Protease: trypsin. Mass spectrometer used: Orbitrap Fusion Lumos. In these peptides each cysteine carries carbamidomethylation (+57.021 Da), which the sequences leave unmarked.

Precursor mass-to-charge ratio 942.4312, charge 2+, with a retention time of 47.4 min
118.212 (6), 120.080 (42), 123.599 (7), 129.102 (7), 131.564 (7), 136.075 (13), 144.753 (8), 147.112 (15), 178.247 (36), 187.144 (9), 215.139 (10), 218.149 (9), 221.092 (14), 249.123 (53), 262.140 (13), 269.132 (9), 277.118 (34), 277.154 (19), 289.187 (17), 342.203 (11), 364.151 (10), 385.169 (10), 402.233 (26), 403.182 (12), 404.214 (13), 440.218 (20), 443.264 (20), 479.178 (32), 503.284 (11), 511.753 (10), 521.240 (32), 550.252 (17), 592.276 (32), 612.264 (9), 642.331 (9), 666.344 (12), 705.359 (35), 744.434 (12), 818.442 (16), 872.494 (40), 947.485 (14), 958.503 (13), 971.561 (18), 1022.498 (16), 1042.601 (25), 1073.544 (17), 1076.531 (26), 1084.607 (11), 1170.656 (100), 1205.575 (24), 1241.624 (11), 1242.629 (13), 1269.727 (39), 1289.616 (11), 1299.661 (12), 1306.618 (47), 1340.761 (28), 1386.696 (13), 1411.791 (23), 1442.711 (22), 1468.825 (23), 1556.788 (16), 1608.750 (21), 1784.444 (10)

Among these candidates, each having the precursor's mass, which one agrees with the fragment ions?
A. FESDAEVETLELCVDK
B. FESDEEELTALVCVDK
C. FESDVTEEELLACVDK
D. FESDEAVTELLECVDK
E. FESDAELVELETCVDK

Best fit: C
Counting the matched b and y ions gives 6 for A, 6 for B, 13 for C, 6 for D and 6 for E.

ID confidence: 0.99
Ion assignments: 120.080: imm F | 129.102: y1-H2O+ | 147.112: y1+ | 249.123: a2+ | 262.140: y2+ | 277.118: b2+ | 364.151: b3+ | 403.182: internal SDVT | 479.178: b4+ | 521.240: y4+ | 592.276: y5+ | 705.359: y6+ | 818.442: y7+ | 947.485: y8+ | 1076.531: y9+ | 1205.575: y10+ | 1306.618: y11+